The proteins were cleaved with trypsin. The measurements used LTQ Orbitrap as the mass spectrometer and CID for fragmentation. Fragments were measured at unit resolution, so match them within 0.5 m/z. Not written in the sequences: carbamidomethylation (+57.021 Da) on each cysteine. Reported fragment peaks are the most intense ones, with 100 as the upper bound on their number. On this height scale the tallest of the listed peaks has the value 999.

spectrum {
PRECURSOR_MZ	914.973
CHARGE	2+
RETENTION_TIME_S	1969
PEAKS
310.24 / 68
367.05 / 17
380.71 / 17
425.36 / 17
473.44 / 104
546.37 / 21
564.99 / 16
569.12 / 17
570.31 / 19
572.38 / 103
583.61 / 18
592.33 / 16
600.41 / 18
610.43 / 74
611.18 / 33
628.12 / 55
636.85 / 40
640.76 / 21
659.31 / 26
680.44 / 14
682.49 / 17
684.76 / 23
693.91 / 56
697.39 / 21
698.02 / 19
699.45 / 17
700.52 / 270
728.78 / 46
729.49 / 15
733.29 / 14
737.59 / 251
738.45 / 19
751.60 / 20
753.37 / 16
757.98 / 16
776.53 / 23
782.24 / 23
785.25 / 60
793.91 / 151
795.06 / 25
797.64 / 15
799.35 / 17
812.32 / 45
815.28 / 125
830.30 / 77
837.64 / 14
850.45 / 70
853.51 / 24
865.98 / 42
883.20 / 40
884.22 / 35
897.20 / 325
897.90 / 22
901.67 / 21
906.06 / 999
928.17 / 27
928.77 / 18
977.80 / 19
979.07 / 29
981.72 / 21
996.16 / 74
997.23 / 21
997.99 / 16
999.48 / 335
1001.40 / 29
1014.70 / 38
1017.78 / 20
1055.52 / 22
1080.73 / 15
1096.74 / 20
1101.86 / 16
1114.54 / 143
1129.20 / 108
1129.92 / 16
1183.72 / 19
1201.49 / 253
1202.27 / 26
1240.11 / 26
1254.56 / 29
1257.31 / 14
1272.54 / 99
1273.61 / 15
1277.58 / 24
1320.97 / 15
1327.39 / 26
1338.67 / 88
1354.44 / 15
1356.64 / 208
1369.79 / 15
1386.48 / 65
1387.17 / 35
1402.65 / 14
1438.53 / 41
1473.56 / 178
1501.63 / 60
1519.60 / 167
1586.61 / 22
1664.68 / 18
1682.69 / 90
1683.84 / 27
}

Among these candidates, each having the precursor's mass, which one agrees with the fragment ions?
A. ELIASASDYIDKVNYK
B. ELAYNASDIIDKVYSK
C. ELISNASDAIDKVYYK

ELISNASDAIDKVYYK, labeled C.

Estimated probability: 0.99
Ion assignments:
310.24 → y2
473.44 → y3
572.38 → y4
610.43 → b6-H2O
628.12 → b6
636.85 → y11++
693.91 → y12++
697.39 → b7-H2O
700.52 → y5
737.59 → y13++
793.91 → y14++
812.32 → b8-H2O
815.28 → y6
830.30 → b8
850.45 → y15++
883.20 → b9-H2O
906.06 → parent-H2O++
999.48 → y8
1114.54 → y9
1129.20 → b11
1201.49 → y10
1254.56 → y11-H2O
1272.54 → y11
1273.61 → y11 iso1
1338.67 → b13-H2O
1356.64 → b13
1386.48 → y12
1473.56 → y13
1501.63 → b14-H2O
1519.60 → b14
1586.61 → y14
1682.69 → b15
1683.84 → b15 iso1